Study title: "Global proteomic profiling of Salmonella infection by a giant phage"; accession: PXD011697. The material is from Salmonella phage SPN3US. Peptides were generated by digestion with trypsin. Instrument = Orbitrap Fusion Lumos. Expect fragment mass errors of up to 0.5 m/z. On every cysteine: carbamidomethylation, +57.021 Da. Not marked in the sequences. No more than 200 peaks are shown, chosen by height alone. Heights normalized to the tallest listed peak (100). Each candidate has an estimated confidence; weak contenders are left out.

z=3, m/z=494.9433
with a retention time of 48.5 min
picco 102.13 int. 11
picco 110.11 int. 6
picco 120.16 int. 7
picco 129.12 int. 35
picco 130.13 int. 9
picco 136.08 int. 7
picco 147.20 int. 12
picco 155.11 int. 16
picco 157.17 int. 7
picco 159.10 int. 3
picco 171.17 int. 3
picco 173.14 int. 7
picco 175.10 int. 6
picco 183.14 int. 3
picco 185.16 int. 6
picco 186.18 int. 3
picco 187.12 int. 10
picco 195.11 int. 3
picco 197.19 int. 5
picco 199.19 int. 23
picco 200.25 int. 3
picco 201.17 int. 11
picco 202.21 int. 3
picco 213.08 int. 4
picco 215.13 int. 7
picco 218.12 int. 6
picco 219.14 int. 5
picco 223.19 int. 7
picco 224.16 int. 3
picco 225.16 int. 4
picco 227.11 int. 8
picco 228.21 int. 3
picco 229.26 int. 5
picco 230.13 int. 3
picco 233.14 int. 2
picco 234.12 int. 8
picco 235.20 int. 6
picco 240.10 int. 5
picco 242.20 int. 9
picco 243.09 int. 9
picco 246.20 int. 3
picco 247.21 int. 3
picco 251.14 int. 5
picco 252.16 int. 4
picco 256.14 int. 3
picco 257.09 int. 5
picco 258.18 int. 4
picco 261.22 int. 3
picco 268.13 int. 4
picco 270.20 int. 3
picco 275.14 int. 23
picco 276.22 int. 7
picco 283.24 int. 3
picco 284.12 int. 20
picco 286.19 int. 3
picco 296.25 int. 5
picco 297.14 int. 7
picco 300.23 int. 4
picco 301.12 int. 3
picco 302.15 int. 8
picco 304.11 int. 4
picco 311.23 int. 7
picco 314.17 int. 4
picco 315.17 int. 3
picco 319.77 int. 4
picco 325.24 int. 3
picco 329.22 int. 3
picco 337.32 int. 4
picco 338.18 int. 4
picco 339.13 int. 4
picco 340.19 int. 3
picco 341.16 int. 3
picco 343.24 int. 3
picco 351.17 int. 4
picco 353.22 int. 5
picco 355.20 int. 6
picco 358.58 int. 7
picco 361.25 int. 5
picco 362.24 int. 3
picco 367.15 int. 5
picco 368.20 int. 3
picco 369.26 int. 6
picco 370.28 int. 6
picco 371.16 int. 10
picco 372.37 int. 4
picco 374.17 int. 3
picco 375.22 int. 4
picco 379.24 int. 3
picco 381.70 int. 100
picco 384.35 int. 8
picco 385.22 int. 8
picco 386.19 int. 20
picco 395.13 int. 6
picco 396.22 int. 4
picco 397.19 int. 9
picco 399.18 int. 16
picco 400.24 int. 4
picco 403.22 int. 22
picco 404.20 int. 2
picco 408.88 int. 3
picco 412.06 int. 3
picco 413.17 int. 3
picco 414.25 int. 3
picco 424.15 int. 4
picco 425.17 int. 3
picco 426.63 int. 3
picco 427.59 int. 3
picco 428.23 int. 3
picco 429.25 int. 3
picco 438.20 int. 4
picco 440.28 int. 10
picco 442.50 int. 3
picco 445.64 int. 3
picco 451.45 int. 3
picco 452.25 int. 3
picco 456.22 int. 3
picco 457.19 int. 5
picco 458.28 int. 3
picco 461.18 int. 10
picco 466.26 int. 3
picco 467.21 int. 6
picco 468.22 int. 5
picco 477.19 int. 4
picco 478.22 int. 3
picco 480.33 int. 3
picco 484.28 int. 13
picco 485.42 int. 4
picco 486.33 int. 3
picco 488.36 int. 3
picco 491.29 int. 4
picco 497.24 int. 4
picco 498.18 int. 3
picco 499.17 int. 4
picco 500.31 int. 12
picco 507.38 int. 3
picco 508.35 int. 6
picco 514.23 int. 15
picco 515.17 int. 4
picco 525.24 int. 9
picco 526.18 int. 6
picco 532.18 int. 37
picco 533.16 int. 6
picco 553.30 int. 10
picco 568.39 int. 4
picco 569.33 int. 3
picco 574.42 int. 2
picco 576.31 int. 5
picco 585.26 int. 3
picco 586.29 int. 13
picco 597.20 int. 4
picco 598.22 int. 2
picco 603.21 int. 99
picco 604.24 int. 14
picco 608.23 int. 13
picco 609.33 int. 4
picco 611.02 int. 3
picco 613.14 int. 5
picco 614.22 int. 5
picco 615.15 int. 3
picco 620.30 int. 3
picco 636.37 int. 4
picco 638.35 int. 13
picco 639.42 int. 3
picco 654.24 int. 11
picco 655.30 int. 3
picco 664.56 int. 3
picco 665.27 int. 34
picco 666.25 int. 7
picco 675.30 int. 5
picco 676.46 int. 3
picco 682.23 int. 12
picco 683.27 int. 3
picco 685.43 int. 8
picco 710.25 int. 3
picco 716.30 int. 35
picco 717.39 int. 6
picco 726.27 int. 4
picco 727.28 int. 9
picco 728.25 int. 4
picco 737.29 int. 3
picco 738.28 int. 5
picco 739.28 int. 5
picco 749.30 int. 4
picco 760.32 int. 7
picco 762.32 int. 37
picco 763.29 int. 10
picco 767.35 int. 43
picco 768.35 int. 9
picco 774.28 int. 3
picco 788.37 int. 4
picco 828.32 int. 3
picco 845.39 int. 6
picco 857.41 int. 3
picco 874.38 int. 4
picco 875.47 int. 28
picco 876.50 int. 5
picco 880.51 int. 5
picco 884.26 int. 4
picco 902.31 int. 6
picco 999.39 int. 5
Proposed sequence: IKLEPGELAEQGAK
How sure: firm, 99%
Molecular formula: C65H111N17O22
Precursor mass error: -0.6 ppm
From protein: Uncharacterized protein (SPN3US_0225, G5DEW8)
Taxon: Salmonella phage
Measured neutral mass: 1481.808 Da
Order not shown by the fragments: I1-K2, P5-G6
Interpreted peaks:
y6	603.21
b7	767.35
y5	532.18
y7	716.30
y1-18	129.12
y3	275.14
y4	403.22
y4-17	386.19
y5-18	514.23
y6 iso1	604.24
b4	484.28
y6-17	586.29
b6	638.35
y10^2+	500.31
y1	147.20
y2-17	201.17
a5	553.30
b2	242.20
b7 iso1	768.35
y4-18	385.22
b3	355.20
y7 iso1	717.39
y5 iso1	533.16
y8	845.39
y2	218.12
b8	880.51
b4 iso1	485.42
b6 iso1	639.42
y4 iso1	404.20